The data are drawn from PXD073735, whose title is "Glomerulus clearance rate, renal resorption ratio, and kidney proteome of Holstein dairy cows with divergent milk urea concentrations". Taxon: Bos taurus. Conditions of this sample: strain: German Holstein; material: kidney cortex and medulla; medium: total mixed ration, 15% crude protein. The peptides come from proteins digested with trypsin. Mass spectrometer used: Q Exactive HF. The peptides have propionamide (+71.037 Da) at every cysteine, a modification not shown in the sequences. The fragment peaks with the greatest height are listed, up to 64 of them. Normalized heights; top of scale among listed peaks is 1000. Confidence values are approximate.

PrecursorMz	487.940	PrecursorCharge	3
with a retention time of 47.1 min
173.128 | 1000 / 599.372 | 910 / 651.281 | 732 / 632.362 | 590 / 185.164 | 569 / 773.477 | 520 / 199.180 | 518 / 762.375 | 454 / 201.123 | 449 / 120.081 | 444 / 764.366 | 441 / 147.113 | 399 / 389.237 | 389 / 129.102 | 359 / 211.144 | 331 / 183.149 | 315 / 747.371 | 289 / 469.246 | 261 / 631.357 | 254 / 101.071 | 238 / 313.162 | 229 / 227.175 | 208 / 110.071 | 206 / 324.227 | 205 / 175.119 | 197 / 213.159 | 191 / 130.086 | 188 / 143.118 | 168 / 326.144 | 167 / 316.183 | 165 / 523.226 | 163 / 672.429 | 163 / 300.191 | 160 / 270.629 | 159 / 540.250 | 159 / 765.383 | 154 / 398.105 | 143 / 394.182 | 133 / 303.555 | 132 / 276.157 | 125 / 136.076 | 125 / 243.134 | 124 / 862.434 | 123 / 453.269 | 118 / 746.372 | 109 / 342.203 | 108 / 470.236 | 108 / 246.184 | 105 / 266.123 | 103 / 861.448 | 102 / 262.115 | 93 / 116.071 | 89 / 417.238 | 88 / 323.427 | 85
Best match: HQQEQLVPILEK
Posterior probability: 0.99
Lower-ranked matches: none found
PTMs: none; Calculated monoisotopic mass: 1460.7987 Da; Bond coverage: 9 of 11; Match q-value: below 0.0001; Taxon: Bos taurus; Stretches of unproven order: H1-Q2, P8-I9
Explained peaks: 101.071 = imm. Q | 110.071 = imm. H | 129.102 = y1-H2O | 130.086 = y1-NH3 | 147.113 = y1 | 262.115 = b4²⁺ | 266.123 = b2 | 276.157 = y2 | 300.191 = y5²⁺ | 324.227 = int. PIL | 326.144 = b5²⁺ | 389.237 = y3 | 394.182 = b3 | 453.269 = int. PILE | 523.226 = b4 | 599.372 = y5 | 651.281 = b5 | 764.366 = b6